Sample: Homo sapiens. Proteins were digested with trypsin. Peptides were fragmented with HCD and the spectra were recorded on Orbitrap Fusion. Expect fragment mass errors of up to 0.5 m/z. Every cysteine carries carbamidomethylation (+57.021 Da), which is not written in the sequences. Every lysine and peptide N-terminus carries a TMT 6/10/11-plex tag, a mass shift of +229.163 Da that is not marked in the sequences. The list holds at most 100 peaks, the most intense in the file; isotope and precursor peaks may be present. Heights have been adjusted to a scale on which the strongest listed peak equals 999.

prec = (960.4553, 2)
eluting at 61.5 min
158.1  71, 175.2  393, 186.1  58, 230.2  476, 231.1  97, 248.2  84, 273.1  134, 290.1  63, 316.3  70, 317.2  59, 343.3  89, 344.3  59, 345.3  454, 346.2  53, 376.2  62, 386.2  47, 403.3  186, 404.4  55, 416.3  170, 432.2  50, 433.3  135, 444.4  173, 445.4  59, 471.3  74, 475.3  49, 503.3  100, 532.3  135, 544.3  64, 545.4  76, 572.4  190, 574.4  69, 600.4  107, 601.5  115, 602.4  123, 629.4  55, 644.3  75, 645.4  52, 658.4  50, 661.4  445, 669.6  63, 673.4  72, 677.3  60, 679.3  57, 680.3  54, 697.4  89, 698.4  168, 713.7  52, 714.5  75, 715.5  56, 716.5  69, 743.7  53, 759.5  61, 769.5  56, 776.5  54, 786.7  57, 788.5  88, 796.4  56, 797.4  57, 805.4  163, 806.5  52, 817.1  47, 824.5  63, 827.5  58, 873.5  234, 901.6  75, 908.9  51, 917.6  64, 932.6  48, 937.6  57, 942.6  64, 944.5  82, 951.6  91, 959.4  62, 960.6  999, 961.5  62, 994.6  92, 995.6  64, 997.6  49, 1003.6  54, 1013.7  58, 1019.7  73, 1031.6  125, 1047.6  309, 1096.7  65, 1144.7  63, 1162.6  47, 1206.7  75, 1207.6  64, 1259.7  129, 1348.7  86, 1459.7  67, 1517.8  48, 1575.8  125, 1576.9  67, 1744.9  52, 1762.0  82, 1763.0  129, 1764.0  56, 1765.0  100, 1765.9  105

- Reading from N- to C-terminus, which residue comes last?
  Arginine (R)

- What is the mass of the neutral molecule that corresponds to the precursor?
  With 1.00728 as the proton mass, (m/z − 1.00728) × 2 = 1918.896 Da.

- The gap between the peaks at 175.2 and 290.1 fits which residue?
  Subtraction gives 114.9, which matches the residue mass of aspartate (D) (115.0).

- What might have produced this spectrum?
  #1 DVQGT[Formyl]DASLDEELDR, 0.90

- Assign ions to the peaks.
  175.2: y1; 290.1: y2; 403.3: y3; 532.3: y4; 661.4: y5; 776.5: y6; 1047.6: y9; 1162.6: y10; 1348.7: y12; 1575.8: y14; 788.5: y14^2; 345.3: b1; 444.4: b2; 572.4: b3; 629.4: b4; 873.5: b6; 944.5: b7; 1031.6: b8; 1144.7: b9; 1259.7: b10; 1517.8: b12; 1459.7: y13-NH3; 416.3: a2; 544.3: a3; 601.5: a4; 1003.6: a8; 951.6: precursor-H2O^2; 404.4: y3 iso1; 1576.9: y14 iso1

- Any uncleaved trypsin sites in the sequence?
  Missed cleavages: none.

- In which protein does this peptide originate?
  Stomatin-like protein 2, mitochondrial (STOML2, Q9UJZ1), residues 338 to 352.

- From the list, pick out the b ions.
  b1, b2, b3, b4, b6, b7, b8, b9, b10 and b12.